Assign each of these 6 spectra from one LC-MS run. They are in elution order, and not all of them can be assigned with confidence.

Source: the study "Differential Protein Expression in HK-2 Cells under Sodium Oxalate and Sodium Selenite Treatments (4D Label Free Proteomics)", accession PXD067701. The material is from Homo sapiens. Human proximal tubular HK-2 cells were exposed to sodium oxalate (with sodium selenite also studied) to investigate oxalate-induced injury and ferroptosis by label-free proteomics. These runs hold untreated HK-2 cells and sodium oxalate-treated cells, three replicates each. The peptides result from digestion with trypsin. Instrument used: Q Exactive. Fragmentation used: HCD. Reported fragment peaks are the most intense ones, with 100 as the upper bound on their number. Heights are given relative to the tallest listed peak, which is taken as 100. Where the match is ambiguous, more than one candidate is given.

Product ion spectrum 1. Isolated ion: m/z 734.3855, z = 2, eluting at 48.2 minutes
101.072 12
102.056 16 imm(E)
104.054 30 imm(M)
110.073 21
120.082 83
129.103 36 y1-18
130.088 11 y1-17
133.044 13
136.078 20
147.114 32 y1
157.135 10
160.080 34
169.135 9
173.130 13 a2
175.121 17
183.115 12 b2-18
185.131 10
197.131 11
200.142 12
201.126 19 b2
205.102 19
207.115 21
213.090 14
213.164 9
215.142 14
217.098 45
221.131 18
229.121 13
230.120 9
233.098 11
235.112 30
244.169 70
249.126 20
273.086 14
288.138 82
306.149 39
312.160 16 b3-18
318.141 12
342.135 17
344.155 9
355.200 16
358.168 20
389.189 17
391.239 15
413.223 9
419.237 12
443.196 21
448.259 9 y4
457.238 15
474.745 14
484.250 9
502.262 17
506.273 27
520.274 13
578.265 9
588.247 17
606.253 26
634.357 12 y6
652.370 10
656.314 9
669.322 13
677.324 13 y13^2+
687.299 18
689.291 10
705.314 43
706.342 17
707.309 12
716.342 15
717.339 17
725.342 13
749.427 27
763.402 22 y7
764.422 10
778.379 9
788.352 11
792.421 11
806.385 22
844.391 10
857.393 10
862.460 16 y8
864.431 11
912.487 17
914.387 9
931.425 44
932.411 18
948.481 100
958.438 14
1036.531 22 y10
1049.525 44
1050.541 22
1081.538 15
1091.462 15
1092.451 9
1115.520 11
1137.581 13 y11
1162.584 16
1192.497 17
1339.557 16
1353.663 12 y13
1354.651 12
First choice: ISETSSVESVMGIK at M+1 (very likely)

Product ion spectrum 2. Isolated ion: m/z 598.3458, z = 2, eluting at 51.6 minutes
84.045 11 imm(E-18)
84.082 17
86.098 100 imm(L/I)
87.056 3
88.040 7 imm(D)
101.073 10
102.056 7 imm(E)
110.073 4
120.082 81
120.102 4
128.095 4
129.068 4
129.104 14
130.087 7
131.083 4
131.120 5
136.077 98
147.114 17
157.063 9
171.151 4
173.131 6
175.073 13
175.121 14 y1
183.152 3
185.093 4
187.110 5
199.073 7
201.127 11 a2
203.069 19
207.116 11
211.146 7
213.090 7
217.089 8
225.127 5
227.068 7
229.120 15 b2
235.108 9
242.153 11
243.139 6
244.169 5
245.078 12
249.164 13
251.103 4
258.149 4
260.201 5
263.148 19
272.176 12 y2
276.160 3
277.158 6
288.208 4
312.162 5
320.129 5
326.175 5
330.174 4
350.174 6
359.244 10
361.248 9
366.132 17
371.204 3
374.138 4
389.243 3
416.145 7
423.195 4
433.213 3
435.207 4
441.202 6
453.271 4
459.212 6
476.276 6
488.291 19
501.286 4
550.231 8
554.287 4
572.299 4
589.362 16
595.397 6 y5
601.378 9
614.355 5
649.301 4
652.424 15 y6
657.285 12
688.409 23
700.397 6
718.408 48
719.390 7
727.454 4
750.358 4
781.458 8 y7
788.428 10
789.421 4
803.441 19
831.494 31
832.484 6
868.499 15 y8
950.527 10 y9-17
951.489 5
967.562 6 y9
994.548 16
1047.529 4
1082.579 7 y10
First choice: IDVSEGPLIPR (very likely)

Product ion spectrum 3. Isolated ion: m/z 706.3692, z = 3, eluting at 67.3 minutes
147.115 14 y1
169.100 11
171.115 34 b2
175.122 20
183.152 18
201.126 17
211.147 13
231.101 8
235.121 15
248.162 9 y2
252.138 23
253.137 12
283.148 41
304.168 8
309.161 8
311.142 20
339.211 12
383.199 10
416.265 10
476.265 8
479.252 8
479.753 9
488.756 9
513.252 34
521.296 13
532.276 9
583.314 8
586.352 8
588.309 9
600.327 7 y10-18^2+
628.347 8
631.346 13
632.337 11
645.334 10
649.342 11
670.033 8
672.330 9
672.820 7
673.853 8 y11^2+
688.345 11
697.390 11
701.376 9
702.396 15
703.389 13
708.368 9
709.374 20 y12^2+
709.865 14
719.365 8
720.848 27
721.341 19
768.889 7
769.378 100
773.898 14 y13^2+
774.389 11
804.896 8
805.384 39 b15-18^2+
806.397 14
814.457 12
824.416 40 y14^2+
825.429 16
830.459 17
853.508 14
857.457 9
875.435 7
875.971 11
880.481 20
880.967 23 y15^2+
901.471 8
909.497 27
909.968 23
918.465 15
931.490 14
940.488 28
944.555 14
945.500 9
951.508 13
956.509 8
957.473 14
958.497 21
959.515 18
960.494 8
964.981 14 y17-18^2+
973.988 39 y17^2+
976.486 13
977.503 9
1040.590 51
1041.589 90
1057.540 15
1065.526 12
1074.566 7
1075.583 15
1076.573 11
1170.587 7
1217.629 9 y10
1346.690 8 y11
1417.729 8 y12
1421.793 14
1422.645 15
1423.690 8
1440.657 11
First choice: AVEGLTEAEEEELRAELTK (near certain)

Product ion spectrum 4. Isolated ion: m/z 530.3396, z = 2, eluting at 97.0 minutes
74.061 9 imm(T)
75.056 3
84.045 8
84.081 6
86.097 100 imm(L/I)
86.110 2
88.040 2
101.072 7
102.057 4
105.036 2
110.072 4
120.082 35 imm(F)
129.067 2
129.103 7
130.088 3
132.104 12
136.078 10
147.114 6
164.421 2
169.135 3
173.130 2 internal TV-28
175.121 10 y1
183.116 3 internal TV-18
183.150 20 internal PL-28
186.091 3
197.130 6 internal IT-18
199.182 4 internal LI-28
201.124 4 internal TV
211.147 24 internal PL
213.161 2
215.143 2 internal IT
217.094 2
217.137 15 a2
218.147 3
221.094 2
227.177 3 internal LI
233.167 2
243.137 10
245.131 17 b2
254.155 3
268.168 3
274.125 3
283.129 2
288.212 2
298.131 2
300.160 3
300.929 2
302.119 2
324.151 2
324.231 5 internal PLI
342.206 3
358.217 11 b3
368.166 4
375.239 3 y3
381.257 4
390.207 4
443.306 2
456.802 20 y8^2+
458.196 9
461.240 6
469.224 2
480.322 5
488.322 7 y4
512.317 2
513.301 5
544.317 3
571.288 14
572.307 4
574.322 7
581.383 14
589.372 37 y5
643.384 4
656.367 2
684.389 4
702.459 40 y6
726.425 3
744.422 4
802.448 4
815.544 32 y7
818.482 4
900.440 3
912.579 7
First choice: FPLITITVR (near certain)

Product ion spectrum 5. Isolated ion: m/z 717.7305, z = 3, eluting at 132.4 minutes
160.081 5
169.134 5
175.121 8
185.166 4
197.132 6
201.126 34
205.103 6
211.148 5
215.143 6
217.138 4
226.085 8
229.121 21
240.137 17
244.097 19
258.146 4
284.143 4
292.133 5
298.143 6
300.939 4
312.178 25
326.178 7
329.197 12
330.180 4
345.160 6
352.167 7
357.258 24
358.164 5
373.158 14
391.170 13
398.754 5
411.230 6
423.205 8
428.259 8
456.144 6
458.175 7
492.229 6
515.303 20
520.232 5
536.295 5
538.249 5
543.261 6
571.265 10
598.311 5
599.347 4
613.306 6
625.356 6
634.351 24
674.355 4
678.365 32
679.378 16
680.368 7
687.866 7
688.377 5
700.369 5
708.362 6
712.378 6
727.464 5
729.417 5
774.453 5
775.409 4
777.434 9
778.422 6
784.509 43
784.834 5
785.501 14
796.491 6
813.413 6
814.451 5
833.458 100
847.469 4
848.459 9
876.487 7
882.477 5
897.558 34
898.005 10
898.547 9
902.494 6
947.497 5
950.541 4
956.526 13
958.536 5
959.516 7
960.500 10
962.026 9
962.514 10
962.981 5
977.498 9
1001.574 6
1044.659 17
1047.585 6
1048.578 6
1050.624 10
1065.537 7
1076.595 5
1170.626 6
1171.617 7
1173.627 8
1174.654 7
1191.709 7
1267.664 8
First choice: no reliable match

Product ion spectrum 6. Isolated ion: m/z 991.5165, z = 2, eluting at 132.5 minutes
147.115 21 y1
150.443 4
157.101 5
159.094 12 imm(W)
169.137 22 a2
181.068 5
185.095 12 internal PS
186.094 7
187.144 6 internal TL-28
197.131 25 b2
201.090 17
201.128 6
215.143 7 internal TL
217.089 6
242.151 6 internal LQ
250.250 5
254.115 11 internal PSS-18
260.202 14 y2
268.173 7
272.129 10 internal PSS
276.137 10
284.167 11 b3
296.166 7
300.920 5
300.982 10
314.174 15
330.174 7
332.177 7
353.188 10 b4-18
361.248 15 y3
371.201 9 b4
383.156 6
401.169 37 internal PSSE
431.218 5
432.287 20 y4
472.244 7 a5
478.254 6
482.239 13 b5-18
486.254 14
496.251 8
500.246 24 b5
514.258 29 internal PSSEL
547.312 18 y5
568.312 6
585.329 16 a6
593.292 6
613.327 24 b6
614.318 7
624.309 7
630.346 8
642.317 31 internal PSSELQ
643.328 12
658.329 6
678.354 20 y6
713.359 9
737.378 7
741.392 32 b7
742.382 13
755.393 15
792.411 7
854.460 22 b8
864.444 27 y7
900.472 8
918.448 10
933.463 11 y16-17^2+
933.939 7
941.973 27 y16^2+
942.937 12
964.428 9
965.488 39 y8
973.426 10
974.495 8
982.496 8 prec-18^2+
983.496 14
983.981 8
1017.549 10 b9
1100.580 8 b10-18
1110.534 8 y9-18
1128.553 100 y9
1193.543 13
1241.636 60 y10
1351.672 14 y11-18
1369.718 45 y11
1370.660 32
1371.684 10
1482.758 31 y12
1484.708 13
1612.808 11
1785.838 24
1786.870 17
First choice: VPSSELQIYTWMDATLK (near certain)